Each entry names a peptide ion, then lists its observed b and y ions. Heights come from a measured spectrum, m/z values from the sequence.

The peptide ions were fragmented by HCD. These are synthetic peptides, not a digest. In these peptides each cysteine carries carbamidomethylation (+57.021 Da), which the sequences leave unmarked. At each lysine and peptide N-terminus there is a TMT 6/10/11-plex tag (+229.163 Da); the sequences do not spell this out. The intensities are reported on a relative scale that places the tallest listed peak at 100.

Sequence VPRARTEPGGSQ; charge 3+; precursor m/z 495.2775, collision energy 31
1) x 147.076; h 100; assignment y1
2) x 234.108; h 39; assignment y2
3) x 291.130; h 5; assignment y3
4) x 291.700; h 15; assignment b3++
5) x 329.239; h 20; assignment b1
6) x 348.151; h 3; assignment y4
7) x 405.269; h 9; assignment b5++
8) x 445.204; h 72; assignment y5
9) x 455.793; h 4; assignment b6++
10) x 520.314; h 69; assignment b7++
11) x 597.351; h 13; assignment b9++
12) x 625.862; h 28; assignment b10++
13) x 669.378; h 24; assignment b11++
14) x 902.433; h 4; assignment y9

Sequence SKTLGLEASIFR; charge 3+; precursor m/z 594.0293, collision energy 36
1) x 175.119; h 6; assignment y1
2) x 337.734; h 1; assignment b2++
3) x 388.258; h 2; assignment b3++
4) x 444.800; h 2; assignment b4++
5) x 473.310; h 2; assignment b5++
6) x 529.852; h 4; assignment b6++
7) x 593.341; h 3; assignment y5
8) x 594.374; h 100; assignment b7++
9) x 629.892; h 4; assignment b8++
10) x 673.408; h 5; assignment b9++
11) x 722.383; h 1; assignment y6
12) x 729.950; h 1; assignment b10++
13) x 892.489; h 3; assignment y8

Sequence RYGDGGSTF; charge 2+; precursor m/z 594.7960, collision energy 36
1) x 166.086; h 7; assignment y1
2) x 267.134; h 5; assignment y2
3) x 361.195; h 100; assignment b4++
4) x 386.271; h 2; assignment b1
5) x 389.706; h 2; assignment b5++
6) x 418.217; h 2; assignment b6++
7) x 461.733; h 4; assignment b7++
8) x 512.256; h 3; assignment b8++
9) x 606.356; h 1; assignment b3
10) x 721.383; h 7; assignment b4
11) x 835.426; h 1; assignment b6
12) x 922.458; h 2; assignment b7

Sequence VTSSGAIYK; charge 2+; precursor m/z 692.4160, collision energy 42
1) x 329.239; h 66; assignment b1
2) x 376.276; h 100; assignment y1
3) x 430.286; h 27; assignment b2
4) x 517.318; h 15; assignment b3
5) x 539.339; h 53; assignment y2
6) x 604.350; h 13; assignment b4
7) x 652.423; h 19; assignment y3
8) x 661.372; h 39; assignment b5
9) x 732.409; h 68; assignment b6
10) x 780.482; h 13; assignment y5
11) x 845.493; h 33; assignment b7
12) x 867.514; h 19; assignment y6
13) x 954.546; h 19; assignment y7
14) x 1008.556; h 20; assignment b8
15) x 1055.593; h 20; assignment y8